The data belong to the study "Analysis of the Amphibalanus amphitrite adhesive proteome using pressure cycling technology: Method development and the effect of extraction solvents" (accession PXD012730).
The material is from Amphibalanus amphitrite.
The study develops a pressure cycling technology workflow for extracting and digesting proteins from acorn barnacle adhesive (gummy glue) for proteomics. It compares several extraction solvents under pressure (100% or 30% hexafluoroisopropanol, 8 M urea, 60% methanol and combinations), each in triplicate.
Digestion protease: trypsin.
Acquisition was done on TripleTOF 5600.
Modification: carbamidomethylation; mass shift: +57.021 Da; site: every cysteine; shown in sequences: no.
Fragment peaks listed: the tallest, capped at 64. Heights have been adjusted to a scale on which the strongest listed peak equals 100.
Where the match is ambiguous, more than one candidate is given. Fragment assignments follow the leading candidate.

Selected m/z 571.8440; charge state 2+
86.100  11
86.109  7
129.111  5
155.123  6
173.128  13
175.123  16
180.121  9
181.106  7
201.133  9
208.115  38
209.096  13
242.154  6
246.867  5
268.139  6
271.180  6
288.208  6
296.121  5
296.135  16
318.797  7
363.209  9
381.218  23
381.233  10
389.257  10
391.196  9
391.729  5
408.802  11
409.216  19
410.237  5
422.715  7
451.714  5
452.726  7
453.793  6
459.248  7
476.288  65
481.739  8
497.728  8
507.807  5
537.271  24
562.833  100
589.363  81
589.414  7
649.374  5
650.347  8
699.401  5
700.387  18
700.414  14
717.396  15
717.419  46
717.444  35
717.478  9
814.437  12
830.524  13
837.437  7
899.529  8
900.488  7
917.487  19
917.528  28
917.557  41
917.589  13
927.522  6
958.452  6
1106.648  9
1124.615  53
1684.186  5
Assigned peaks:
ion	m/z
y1	175.123
y2	288.208
y3	389.257
y4	476.288
y5	589.363
y6	717.419
y7	830.524
y8	917.528
y9^2	507.807
y2-17	271.180
y4-17	459.248
y6-18	699.401
y6-17	700.387
y8-18	899.529
b2-18	208.115
b2-17	209.096
b3-17	296.121
b4-17	409.216
b5-17	537.271
b6-18	649.374
b6-17	650.347
b8-18	837.437
prec-18^2	562.833
int. LQ	242.154
immonium L/I	86.100
Match: QPSLQLSTLR, 99%
Mods: none
Formula: C49H87N15O16
Monoisotopic mass: 1141.6455 Da
Explained intensity: 55%
Bond coverage: 9 of 9
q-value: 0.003
Order taken from the database: none